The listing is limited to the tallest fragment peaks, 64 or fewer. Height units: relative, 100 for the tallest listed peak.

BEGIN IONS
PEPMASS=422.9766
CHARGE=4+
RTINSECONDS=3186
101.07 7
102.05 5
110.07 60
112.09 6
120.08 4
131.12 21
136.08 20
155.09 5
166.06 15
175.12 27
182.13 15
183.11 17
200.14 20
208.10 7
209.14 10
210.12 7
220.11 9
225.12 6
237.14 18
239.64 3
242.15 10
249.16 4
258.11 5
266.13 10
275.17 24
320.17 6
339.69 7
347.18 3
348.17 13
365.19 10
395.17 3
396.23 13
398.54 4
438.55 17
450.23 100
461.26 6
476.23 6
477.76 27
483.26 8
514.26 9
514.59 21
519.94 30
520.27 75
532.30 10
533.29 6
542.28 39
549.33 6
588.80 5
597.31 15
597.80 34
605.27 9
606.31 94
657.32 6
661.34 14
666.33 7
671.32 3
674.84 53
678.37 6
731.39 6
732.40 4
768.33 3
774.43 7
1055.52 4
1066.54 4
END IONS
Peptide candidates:
* LQVHQEYLEAFRR (0.99)
Mods: none | Molecular formula: C76H117N23O21 | Mass error: -1.3 ppm | Backbone bonds with an ion: 10 of 12 | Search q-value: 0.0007 | Neutral mass: 1687.877 Da
Peaks accounted for:
- y1, 175.12
- y4, 549.33
- y4(2+), 275.17
- y5, 678.37
- y5(2+), 339.69
- y6(2+), 396.23
- y7(2+), 477.76
- y8(2+), 542.28
- y10(2+), 674.84
- y10(3+), 450.23
- y11(3+), 483.26
- b2, 242.15
- b4(2+), 239.64
- b10(2+), 606.31
- y3-17, 461.26
- y4-17, 532.30
- y5-17, 661.34
- y6-17, 774.43
- y8-17, 1066.54
- y10-17(2+), 666.33
- b2-17, 225.12
- b10-18(2+), 597.31
- b10-17(2+), 597.80
- int. VH-28, 209.14
- int. VH, 237.14
- int. QE, 258.11
- int. HQ, 266.13
- int. QVH, 365.19
- int. HQE, 395.17
- immonium Q, 101.07
- immonium E, 102.05
- immonium H, 110.07
- immonium R-17, 112.09
- immonium F, 120.08
- immonium Y, 136.08

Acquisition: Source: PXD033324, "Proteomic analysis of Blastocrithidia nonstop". Proteomic analysis of the trypanosomatid Blastocrithidia nonstop (strain p57), which uses an unusual genetic code, was carried out to confirm that in-frame stop codons are translated. there are no comparison groups. Cell pellets lysed in SDT buffer, FASP digestion with trypsin; nanoLC on C18 (100 min gradient) coupled to an Orbitrap Elite, data-dependent top 10 HCD MS/MS. Recorded for this sample: organism: Blastocrithidia nonstop; strain: p57; material: cells; extract: tryptic peptides (FASP). Protease: trypsin. Acquisition details: instrument LTQ Orbitrap Elite, fragmentation HCD.